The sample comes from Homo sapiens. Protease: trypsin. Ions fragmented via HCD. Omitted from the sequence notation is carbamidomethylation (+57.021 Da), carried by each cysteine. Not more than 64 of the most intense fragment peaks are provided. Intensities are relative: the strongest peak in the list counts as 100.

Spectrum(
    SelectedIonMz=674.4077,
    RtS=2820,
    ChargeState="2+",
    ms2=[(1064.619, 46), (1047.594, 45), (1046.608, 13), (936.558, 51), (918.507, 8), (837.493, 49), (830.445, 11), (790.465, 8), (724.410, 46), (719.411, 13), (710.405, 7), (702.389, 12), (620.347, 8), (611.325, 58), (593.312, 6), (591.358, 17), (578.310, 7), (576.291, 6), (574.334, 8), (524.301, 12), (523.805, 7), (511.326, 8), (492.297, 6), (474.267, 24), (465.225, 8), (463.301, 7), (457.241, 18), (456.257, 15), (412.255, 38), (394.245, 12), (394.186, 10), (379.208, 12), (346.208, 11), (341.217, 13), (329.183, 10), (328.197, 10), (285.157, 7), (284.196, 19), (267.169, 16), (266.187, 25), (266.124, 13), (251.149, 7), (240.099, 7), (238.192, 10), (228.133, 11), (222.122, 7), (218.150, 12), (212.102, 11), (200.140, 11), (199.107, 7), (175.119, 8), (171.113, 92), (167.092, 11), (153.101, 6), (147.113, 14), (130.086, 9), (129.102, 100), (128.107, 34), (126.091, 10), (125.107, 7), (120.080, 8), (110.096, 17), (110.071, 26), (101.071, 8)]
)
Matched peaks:
m/z 147.113: y1 +K
m/z 218.150: y2 +A
m/z 346.208: y3 +Q
m/z 474.267: y4 +Q
m/z 611.325: y5 +H
m/z 724.410: y6 +L
m/z 837.493: y7 +L
m/z 936.558: y8 +V
m/z 1064.619: y9 +Q
m/z 284.196: b2 +(+42.01)-LK
m/z 412.255: b3 +Q
m/z 511.326: b4 +V
m/z 129.102: y1-18
m/z 130.086: y1-17
m/z 200.140: y2-18
m/z 328.197: y3-18
m/z 329.183: y3-17
m/z 456.257: y4-18
m/z 457.241: y4-17
m/z 1047.594: y9-17
m/z 524.301: y9-17^2
m/z 266.187: b2-18
m/z 267.169: b2-17
m/z 394.245: b3-18
m/z 128.107: a1
m/z 228.133: internal-QV
m/z 251.149: internal-LH
m/z 266.124: internal-HQ
m/z 341.217: internal-QVL
m/z 379.208: internal-LHQ
m/z 394.186: internal-HQQ
m/z 463.301: internal-VLLH
m/z 101.071: imm Q
m/z 110.071: imm H
Best candidate: (+42.01)-LKQVLLHQQAK
Reliability: 98%
Also possible: none close
Modified residues: acetylation on the N-terminus
Elemental formula: C61H106N18O16
Monoisotopic mass: 1346.8034 Da
Protein: Lactotransferrin (LTF, P02788)
Residues whose order the peaks leave open: L1-K2